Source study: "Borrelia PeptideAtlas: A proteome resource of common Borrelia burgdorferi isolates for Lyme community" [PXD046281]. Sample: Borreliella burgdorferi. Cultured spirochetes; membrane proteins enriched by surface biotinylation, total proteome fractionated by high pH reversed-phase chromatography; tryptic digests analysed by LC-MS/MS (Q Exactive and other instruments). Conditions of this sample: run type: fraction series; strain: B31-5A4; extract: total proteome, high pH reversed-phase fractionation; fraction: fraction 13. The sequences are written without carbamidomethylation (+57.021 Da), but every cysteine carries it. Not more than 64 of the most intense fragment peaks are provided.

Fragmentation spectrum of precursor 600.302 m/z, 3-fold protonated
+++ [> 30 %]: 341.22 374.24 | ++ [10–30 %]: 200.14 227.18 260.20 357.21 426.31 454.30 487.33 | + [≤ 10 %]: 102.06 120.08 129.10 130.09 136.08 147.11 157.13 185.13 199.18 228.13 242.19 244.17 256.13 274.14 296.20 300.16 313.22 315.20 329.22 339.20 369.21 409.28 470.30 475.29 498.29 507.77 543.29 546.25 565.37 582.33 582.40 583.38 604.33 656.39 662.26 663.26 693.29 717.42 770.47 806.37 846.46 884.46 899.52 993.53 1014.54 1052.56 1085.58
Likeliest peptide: unidentified
Measured neutral mass: 1797.884 Da